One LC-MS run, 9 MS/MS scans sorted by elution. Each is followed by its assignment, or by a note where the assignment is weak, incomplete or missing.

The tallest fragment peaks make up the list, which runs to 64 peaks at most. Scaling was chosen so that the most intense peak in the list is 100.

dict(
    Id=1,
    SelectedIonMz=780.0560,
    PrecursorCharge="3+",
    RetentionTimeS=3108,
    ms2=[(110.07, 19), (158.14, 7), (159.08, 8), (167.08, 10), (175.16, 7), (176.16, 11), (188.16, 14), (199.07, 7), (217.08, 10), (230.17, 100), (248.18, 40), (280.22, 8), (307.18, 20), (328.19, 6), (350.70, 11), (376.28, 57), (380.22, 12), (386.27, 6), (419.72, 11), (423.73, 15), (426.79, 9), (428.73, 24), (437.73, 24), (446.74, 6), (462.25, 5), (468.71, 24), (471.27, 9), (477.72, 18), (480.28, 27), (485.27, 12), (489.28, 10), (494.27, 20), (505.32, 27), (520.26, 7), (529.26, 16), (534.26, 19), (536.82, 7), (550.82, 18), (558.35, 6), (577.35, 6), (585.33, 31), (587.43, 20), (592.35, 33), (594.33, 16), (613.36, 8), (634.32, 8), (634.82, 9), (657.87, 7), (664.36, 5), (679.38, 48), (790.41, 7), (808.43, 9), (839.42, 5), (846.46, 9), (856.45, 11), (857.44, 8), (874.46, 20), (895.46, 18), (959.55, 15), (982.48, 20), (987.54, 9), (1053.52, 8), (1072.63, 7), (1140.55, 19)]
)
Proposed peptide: [TMT6plex]-RTGS[Phospho]SSSILSASSESSEK[TMT6plex] (prob. 80%); [TMT6plex]-RT[Phospho]GSSSSILSASSESSEK[TMT6plex] (prob. 15%)
Protein: Adenomatous polyposis coli protein (APC, P25054)
Explained peaks (top candidate): 230.17 is cleaved tag, 376.28 is y1+, 679.38 is y4+, 592.35 is y3+, 505.32 is y2+, 437.73 is b7-H3PO4++, 307.18 is b4-H3PO4++, 982.48 is y7+, 494.27 is b8-H3PO4++, 874.46 is b7-H3PO4+, 534.26 is b8-H2O++, 1140.55 is y9+, 550.82 is b9-H3PO4++, 895.46 is y6+, 477.72 is b7-H2O++, 594.33 is b10-H3PO4++, 350.70 is b5-H3PO4++, 217.08 is internal-SE, 808.43 is y5+, 987.54 is b8-H3PO4+, 634.82 is b10-H2O++ isotope, 613.36 is b4-H3PO4+, 1053.52 is y8+, 159.08 is internal-TG, 634.32 is b10-H2O++, 790.41 is y5-H2O+, 199.07 is internal-SE-H2O, 386.27 is b1+

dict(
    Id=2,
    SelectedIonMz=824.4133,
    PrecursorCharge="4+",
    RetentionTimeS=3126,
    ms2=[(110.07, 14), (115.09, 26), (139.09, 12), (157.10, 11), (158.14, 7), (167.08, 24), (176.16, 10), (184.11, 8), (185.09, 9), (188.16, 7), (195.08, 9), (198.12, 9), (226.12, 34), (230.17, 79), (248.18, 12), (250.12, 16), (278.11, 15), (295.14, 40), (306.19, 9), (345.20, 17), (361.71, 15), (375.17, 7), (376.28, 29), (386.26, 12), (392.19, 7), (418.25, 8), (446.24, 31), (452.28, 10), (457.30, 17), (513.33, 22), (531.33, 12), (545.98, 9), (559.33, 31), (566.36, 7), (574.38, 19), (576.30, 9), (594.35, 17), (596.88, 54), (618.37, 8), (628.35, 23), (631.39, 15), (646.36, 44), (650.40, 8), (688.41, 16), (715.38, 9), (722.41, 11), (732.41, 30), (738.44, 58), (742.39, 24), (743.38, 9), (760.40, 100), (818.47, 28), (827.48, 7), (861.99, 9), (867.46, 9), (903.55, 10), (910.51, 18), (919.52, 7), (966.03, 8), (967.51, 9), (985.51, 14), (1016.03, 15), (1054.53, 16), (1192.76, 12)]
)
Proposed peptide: [TMT6plex]-DTLSNPQS[Phospho]PQPSPYNS[Phospho]PK[TMT6plex]PQHK[TMT6plex] (prob. 98%)
Formula: C130[13C]12H225N34[15N]3O48P2
Monoisotopic mass: 3293.6092 Da
Precursor mass error: +4.5 ppm
Protein: E3 ubiquitin-protein ligase NEDD4-like (NEDD4L, Q96PU5)
Explained peaks: 760.40 is b5+, 230.17 is cleaved tag, 738.44 is y4+, 596.88 is y6++, 646.36 is b4+, 226.12 is internal-PQ, 559.33 is b3+, 446.24 is b2+, 732.41 is a5+, 376.28 is y1+, 818.47 is y10-H3PO4++, 742.39 is b5-H2O+, 167.08 is internal-PS-H2O, 628.35 is b4-H2O+, 513.33 is y2+, 910.51 is y12-H3PO4++, 345.20 is b1+, 1054.53 is b8-H3PO4+, 250.12 is internal-YN-CO, 688.41 is y8-H3PO4++, 278.11 is internal-YN, 631.39 is y7-H3PO4++, 110.07 is imm H, 985.51 is b7+, 531.33 is a3+, 1192.76 is y6+, 157.10 is internal-PS-CO, 198.12 is internal-PQ-CO, 185.09 is internal-PS, 861.99 is y11-H3PO4++, 743.38 is b5-NH3+, 967.51 is b7-H2O+, 867.46 is y10++, 418.25 is a2+, 618.37 is a4+, 375.17 is internal-PYN

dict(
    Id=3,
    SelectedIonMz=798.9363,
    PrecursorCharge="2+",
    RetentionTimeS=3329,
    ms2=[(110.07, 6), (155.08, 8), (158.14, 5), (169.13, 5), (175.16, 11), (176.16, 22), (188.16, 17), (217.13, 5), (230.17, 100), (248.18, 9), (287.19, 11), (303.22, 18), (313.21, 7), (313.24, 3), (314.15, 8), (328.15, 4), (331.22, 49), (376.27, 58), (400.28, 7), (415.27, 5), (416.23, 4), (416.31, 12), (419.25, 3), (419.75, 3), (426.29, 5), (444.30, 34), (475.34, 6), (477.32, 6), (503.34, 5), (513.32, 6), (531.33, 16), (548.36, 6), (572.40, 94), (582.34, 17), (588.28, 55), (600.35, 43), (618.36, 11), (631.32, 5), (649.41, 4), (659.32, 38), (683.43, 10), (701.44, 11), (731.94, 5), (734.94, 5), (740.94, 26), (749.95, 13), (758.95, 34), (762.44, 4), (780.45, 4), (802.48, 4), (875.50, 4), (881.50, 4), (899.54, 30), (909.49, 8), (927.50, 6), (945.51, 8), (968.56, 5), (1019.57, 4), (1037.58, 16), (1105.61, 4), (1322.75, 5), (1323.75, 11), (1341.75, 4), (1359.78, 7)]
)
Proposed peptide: [TMT6plex]-TLSS[Phospho]PTEPVK[TMT6plex] (prob. 99%)
Formula: C62[13C]8H120N13[15N]2O24P
Monoisotopic mass: 1595.8577 Da
Precursor mass error: +0.2 ppm
Protein: Proteasome subunit beta type-10 (PSMB10, P40306)
Explained peaks: 230.17 is cleaved tag, 572.40 is y3+, 376.27 is y1+, 331.22 is b1+, 600.35 is b4-H3PO4+, 444.30 is b2+, 899.54 is y6+, 303.22 is a1+, 531.33 is b3+, 749.95 is p-H3PO4++, 416.31 is a2+, 701.44 is y4+, 683.43 is y4-H2O+, 927.50 is b7-H3PO4+, 475.34 is y2+, 513.32 is b3-H2O+, 503.34 is a3+, 426.29 is b2-H2O+, 968.56 is y7-H3PO4+, 328.15 is internal-PTE, 802.48 is y5+

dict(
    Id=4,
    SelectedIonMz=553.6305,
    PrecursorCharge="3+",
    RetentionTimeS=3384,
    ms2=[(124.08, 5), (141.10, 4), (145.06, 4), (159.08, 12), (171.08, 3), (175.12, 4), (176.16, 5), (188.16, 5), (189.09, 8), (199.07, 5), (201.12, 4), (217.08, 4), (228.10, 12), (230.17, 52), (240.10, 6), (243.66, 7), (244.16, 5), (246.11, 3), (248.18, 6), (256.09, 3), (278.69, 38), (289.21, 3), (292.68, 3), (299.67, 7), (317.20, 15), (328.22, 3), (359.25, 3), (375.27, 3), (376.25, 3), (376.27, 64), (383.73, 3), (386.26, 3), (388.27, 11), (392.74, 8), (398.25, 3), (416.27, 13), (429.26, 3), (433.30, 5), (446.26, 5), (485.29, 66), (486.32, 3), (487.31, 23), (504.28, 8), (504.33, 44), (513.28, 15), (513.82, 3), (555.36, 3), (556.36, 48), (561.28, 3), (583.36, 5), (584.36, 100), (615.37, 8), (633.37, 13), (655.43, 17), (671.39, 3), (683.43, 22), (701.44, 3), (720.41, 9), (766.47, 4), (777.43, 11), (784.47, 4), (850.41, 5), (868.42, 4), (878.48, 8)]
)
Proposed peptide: [TMT6plex]-SVS[Phospho]VVTGSEQK[TMT6plex] (prob. 99%)
Formula: C62[13C]8H122N15[15N]2O26P
Monoisotopic mass: 1657.8694 Da
Precursor mass error: +0.2 ppm
Protein: Centrosomal protein of 131 kDa (CEP131, Q9UPN4)
Explained peaks: 584.36 is b4-H3PO4+, 485.29 is b3-H3PO4+, 376.27 is y1+, 230.17 is cleaved tag, 504.33 is y2+, 487.31 is y2-NH3+, 683.43 is b5-H3PO4+, 317.20 is b1+, 416.27 is b2+, 633.37 is y3+, 159.08 is internal-TG, 228.10 is internal-TGS-H2O, 777.43 is y5+, 388.27 is a2+, 720.41 is y4+, 878.48 is y6+, 615.37 is y3-H2O+, 189.09 is internal-SE-CO, 244.16 is y2-NH3++, 199.07 is internal-SE-H2O, 145.06 is internal-GS, 784.47 is b6-H3PO4+, 217.08 is internal-SE, 201.12 is internal-VT, 486.32 is y2-H2O+, 246.11 is internal-TGS, 289.21 is a1+, 359.25 is y1-NH3+

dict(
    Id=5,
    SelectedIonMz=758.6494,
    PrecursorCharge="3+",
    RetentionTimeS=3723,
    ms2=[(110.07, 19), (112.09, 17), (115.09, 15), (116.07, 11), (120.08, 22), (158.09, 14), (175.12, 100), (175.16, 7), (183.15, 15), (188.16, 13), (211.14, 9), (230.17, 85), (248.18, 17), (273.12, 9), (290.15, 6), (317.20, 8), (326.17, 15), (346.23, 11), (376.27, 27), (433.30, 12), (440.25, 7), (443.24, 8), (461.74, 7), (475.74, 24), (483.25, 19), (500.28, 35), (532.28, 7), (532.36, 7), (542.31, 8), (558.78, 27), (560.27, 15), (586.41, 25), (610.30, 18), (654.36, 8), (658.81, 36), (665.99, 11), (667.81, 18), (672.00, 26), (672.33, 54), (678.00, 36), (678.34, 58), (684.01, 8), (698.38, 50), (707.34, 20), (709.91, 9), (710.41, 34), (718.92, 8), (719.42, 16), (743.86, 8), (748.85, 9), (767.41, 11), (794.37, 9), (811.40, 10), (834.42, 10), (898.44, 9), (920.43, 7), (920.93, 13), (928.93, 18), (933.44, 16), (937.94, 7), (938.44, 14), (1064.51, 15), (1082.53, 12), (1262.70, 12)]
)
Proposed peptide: [TMT6plex]-M[Oxidation]S[Phospho]C[Carbamidomethyl]FSRPSMS[Phospho]PTPLDR (prob. 60%); [TMT6plex]-M[Oxidation]SC[Carbamidomethyl]FS[Phospho]RPSMS[Phospho]PTPLDR (prob. 30%)
Protein: Serine/arginine repetitive matrix protein 2 (SRRM2, Q9UQ35)
Explained peaks (top candidate): 175.12 is y1+, 230.17 is cleaved tag, 698.38 is y6+, 500.28 is y4+, 120.08 is imm F, 483.25 is y4-NH3+, 112.09 is imm R-NH3, 326.17 is internal-PLD, 158.09 is y1-NH3+, 1082.53 is y10-H3PO4+, 767.41 is y7-H3PO4+, 273.12 is y2-NH3+, 898.44 is y8-H3PO4+, 290.15 is y2+

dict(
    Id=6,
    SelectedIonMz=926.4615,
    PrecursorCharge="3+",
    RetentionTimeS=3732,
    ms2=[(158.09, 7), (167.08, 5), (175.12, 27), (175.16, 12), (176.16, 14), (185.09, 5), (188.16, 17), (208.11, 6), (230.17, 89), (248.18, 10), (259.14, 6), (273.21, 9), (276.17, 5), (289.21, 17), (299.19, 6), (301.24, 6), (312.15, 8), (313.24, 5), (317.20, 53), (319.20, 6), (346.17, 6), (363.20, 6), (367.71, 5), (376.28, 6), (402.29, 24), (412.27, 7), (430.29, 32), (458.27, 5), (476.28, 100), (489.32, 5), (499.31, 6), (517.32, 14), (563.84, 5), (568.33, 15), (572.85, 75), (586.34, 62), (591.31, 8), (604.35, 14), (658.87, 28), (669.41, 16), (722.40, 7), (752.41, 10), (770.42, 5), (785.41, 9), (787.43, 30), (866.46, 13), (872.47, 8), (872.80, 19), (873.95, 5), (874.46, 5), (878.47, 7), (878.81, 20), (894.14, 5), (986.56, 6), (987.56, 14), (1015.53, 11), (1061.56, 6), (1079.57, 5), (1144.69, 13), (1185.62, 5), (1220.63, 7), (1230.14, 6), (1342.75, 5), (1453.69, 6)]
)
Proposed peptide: [TMT6plex]-SISSPS[Phospho]VSSETM[Oxidation]DK[TMT6plex]PVDLSTR (prob. 45%); [TMT6plex]-SISSPSVSSET[Phospho]M[Oxidation]DK[TMT6plex]PVDLSTR (prob. 25%); [TMT6plex]-SISSPSVS[Phospho]SETM[Oxidation]DK[TMT6plex]PVDLSTR (prob. 15%); [TMT6plex]-SISSPSVSS[Phospho]ETM[Oxidation]DK[TMT6plex]PVDLSTR (prob. 5%)
Protein: E3 SUMO-protein ligase RanBP2 (RANBP2, P49792)
Explained peaks (top candidate): 476.28 is y4+, 230.17 is cleaved tag, 572.85 is y8++, 586.34 is b4-H2O+, 317.20 is b1+, 430.29 is b2+, 787.43 is y7+, 175.12 is y1+, 402.29 is a2+, 289.21 is a1+, 669.41 is internal-DK[TMT6plex]PV, 604.35 is b4+, 517.32 is b3+, 1144.69 is y8+, 312.15 is internal-PVD, 591.31 is y5+, 412.27 is b2-H2O+, 158.09 is y1-NH3+, 346.17 is y3-NH3+, 259.14 is y2-NH3+, 363.20 is y3+, 499.31 is b3-H2O+, 276.17 is y2+, 458.27 is y4-H2O+, 167.08 is internal-SP-H2O, 770.42 is b6-H3PO4+, 1342.75 is y10-CH4SO+, 185.09 is internal-SP, 489.32 is a3+, 563.84 is y8-H2O++

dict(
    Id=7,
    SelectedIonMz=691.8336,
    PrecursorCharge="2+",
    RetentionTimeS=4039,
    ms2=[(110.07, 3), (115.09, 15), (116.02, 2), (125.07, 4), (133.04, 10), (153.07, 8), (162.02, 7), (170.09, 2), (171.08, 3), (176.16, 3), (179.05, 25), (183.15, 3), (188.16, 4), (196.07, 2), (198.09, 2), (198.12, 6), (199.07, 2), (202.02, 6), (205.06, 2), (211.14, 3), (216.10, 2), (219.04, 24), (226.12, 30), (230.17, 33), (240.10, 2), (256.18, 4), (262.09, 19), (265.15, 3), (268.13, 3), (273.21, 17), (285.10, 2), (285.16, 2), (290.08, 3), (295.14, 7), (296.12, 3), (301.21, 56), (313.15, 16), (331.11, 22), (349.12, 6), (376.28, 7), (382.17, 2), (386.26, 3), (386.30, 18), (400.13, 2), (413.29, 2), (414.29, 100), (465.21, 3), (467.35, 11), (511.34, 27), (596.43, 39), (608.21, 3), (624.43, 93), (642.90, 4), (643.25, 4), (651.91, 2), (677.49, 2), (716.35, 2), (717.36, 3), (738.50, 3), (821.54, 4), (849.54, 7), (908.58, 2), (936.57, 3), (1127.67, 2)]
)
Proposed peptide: [TMT6plex]-ALPLPQSST[Phospho]C[Carbamidomethyl] (prob. 75%); [TMT6plex]-ALPLPQSS[Phospho]TC[Carbamidomethyl] (prob. 25%)
Protein: Insulin-like growth factor 1 receptor (IGF1R, P08069)
Explained peaks (top candidate): 414.29 is b2+, 624.43 is b4+, 301.21 is b1+, 596.43 is a4+, 230.17 is cleaved tag, 226.12 is internal-PQ, 511.34 is b3+, 179.05 is y1+, 262.09 is y2-H3PO4+, 386.30 is a2+, 273.21 is a1+, 313.15 is internal-PQS, 133.04 is imm C(cam), 295.14 is internal-PQS-H2O, 849.54 is b6+, 198.12 is internal-PQ-CO, 349.12 is y3-H3PO4+, 821.54 is a6+, 211.14 is internal-LP, 183.15 is internal-LP-CO, 936.57 is b7+, 216.10 is internal-QS, 198.09 is internal-QS-H2O, 908.58 is a7+

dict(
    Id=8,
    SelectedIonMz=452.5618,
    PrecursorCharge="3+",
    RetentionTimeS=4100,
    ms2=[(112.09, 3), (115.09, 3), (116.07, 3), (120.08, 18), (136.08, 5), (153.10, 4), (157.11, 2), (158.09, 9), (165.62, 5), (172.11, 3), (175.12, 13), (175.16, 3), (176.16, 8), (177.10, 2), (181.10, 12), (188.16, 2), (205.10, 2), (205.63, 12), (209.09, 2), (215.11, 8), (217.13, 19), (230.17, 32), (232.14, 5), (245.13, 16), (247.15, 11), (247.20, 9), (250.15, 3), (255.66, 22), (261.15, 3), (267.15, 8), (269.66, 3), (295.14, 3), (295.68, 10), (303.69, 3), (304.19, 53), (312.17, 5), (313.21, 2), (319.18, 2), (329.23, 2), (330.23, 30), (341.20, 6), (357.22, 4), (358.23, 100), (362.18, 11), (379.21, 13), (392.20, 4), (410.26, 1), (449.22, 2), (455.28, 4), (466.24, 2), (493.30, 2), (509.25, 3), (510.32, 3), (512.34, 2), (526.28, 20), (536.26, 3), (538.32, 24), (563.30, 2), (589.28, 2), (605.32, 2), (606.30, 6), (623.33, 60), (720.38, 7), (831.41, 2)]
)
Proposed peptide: [TMT6plex]-QPT[Phospho]PPFFGR (prob. 99%)
Formula: C58[13C]4H92N14[15N]O17P
Monoisotopic mass: 1354.6638 Da
Precursor mass error: -0.2 ppm
Protein: RNA-binding protein 14 (RBM14, Q96PK6)
Explained peaks: 358.23 is b1+, 623.33 is y5+, 230.17 is cleaved tag, 330.23 is a1+, 538.32 is b3-H3PO4+, 526.28 is y4+, 217.13 is internal-PF-CO, 120.08 is imm F, 245.13 is internal-PF, 379.21 is y3+, 175.12 is y1+, 362.18 is y3-NH3+, 158.09 is y1-NH3+, 215.11 is y2-NH3+, 267.15 is internal-FF-CO, 720.38 is y6+, 606.30 is y5-NH3+, 232.14 is y2+, 312.17 is y5++, 392.20 is internal-PFF, 455.28 is b2+, 112.09 is imm R-NH3, 509.25 is y4-NH3+, 295.14 is internal-FF, 205.10 is internal-FG, 157.11 is y1-H2O+, 177.10 is internal-FG-CO, 449.22 is internal-PFFG

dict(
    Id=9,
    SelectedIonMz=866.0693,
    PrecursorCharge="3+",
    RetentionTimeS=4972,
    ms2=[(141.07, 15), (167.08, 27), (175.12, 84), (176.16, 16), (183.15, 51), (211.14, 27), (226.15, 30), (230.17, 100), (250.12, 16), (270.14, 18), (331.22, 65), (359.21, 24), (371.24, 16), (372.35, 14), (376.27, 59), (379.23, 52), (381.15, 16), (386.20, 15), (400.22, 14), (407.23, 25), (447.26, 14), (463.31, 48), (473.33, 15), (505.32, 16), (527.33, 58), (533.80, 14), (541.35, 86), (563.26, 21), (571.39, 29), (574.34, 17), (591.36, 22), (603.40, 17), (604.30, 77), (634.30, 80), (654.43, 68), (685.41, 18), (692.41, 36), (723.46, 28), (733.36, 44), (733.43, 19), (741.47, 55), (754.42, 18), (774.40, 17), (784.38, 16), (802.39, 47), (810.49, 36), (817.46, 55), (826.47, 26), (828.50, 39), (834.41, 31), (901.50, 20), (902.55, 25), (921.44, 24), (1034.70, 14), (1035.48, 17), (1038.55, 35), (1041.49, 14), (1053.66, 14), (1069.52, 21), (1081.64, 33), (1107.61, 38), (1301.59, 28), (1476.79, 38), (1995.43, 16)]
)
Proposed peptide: [TMT6plex]-TPLLSSLS[Phospho]ATS[Phospho]NNSTVAC[Carbamidomethyl]IDR (prob. 55%); [TMT6plex]-TPLLSSLS[Phospho]AT[Phospho]SNNSTVAC[Carbamidomethyl]IDR (prob. 35%)
Protein: Epidermal growth factor receptor (EGFR, P00533)
Explained peaks (top candidate): 230.17 is cleaved tag, 541.35 is b3+, 175.12 is y1+, 634.30 is y5+, 654.43 is b4+, 331.22 is b1+, 741.47 is b5+, 733.36 is y6+, 828.50 is b6+, 810.49 is b6-H2O+, 1081.64 is b9-H3PO4+, 834.41 is y7+, 723.46 is b5-H2O+, 921.44 is y8+, 563.26 is y4+, 1035.48 is y9+, 386.20 is y3-NH3+

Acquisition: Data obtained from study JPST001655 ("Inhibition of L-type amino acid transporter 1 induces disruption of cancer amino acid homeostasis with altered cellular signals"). Source species: Homo sapiens. Conditions of this sample: material: biliary tract cancer cells; strain: KKU-100; time: 30 min; extract: Fe(III)-IMAC phosphopeptide enrichment. The sample was digested using trypsin. Data acquired on Q Exactive.